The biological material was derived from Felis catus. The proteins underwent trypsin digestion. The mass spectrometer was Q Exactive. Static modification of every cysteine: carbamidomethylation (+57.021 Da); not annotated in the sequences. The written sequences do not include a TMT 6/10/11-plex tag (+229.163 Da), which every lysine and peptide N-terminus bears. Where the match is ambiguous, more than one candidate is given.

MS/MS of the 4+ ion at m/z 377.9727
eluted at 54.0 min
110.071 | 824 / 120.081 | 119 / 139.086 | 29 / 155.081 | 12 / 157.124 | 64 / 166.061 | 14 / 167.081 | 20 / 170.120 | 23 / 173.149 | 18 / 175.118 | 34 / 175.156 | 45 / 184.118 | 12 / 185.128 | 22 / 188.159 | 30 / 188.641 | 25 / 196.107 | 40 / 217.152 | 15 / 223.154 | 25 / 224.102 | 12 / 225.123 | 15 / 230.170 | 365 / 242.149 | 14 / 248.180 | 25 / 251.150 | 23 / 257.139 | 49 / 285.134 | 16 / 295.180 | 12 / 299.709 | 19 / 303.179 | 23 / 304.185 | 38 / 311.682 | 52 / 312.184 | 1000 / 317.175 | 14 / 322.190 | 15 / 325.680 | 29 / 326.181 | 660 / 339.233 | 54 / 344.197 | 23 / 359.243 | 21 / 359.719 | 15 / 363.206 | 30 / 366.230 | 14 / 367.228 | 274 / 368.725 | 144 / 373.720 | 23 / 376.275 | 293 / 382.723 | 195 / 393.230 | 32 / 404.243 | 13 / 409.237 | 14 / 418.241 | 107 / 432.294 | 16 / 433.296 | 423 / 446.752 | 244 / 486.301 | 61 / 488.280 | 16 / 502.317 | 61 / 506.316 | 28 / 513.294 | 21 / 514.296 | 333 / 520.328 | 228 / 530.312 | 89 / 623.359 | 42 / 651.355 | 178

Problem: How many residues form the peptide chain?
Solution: Peptide length = 10 residues.

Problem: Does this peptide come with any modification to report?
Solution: No reportable modification.

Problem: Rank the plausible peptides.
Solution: HFHLAGPSGK
Estimated confidence: 99%

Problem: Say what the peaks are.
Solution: [(110.071, "imm. H"), (326.181, "b3++"), (433.296, "y2"), (230.170, "cleaved tag"), (514.296, "b2"), (376.275, "y1"), (367.228, "b1"), (446.752, "b6++"), (520.328, "y3"), (382.723, "b4++"), (651.355, "b3"), (120.081, "imm. F"), (418.241, "b5++"), (502.317, "y3-H2O"), (486.301, "a2"), (339.233, "a1"), (257.139, "internal-FH-CO"), (623.359, "a3"), (188.641, "y1++"), (223.154, "internal-HL-CO"), (373.720, "parent-NH3++++"), (251.150, "internal-HL"), (185.128, "internal-LA"), (285.134, "internal-FH"), (217.152, "y2++"), (409.237, "b5-H2O++"), (242.149, "internal-LAG"), (317.175, "b3-H2O++"), (184.118, "b1++"), (155.081, "internal-GP")]